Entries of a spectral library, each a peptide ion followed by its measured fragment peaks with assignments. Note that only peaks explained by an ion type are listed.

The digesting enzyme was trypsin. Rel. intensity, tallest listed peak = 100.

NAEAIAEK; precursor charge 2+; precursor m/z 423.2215
(129.103 m/z, 33) = y1-H2O;(130.087 m/z, 16) = y1-NH3;(147.113 m/z, 16) = y1;(158.091 m/z, 33) = a2;(169.055 m/z, 16) = b2-NH3;
(186.082 m/z, 33) = b2;(258.143 m/z, 16) = y2-H2O;(276.155 m/z, 25) = y2;(315.134 m/z, 25) = b3;(347.194 m/z, 33) = y3;
(460.273 m/z, 16) = y4;(531.312 m/z, 51) = y5;(532.324 m/z, 16) = y5+i;(642.354 m/z, 33) = y6-H2O;(660.352 m/z, 100) = y6;
(661.364 m/z, 33) = y6+i;(731.398 m/z, 43) = y7
Confidence: high, 99%